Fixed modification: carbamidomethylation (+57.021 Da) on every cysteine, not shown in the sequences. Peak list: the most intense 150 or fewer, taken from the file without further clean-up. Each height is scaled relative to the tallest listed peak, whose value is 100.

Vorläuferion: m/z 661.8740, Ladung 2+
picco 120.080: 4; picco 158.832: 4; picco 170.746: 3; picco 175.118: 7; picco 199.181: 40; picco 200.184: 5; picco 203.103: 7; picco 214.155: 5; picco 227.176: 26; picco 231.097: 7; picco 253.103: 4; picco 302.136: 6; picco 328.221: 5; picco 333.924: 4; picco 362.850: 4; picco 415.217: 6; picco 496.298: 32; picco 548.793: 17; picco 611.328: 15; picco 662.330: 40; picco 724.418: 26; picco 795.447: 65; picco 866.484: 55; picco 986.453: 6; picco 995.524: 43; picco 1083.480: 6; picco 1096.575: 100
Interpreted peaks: y1 +R (175.118), y4 +HLA (496.298), y5 +D (611.328), y6 +L (724.418), y7 +A (795.447), y8 +A (866.484), y9 +E (995.524), y10 +T (1096.575), y10++ (548.793), b2 +LL (227.176), b3 +T (328.221), a2 (199.181), int(TE-CO) (203.103), int(TE) (231.097), int(TEA) (302.136), int(LTEA) (415.217), a2 isotope (200.184)
Sequence: LLTEAALDHLAR
ID confidence: 99%
Calculated mass: 1321.7354 Da | Matched intensity: 85% | Backbone bonds with an ion: 8 of 11 | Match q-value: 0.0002 | Measured neutral mass: 1321.733 Da | Order taken from the database: H9-A11

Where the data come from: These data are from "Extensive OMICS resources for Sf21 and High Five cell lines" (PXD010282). Species in the dataset: Spodoptera frugiperda and Trichoplusia ni. The sample: strain: High Five; material: cells; extract: tryptic peptides, high pH reversed-phase prefractionated; method: MaxQuant Andromeda peak list, HCD FTMS. Protease: trypsin. Multiply charged fragments may be listed at their singly charged m/z, since the data were charge-deconvoluted.